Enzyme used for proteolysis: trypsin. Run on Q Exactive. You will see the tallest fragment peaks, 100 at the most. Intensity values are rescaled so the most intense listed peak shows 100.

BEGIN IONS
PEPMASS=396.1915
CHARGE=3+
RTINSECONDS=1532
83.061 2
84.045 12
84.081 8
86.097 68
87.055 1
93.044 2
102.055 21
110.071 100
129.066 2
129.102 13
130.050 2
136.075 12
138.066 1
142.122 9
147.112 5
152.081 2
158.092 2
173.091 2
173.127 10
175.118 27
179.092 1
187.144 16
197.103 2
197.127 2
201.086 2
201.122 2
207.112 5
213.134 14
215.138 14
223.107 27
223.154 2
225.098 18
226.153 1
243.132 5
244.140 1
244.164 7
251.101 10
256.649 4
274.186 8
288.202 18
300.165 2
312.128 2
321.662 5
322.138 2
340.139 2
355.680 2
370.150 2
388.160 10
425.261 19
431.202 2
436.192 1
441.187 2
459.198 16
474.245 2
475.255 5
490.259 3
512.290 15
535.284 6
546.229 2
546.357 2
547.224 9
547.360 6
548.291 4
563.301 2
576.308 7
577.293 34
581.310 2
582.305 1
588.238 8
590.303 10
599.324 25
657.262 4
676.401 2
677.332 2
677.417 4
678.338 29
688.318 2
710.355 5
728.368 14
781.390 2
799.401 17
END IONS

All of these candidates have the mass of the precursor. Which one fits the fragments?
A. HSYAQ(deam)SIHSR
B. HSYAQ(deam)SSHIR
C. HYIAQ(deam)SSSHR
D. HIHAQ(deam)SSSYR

Answer: B

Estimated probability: 99%
Peaks accounted for: {"86.10": "imm. L/I", "110.07": "imm. H", "136.08": "imm. Y", "158.09": "y1-NH3", "173.09": "int AQ(deam)-CO", "175.12": "y1", "197.10": "a2", "201.09": "int AQ(deam)", "213.13": "y3^2", "223.11": "int SY-CO", "225.10": "b2", "251.10": "int SY", "256.65": "y4^2", "288.20": "y2", "300.17": "y5^2", "312.13": "int SSH", "322.14": "int SYA", "355.68": "y6-H2O^2", "370.15": "b3-H2O", "388.16": "b3", "425.26": "y3", "431.20": "a4", "441.19": "b4-H2O", "459.20": "b4", "512.29": "y4", "581.31": "y5-H2O", "588.24": "b5", "599.32": "y5", "657.26": "b6-H2O", "710.36": "y6-H2O", "728.37": "y6", "781.39": "y7-H2O", "799.40": "y7"}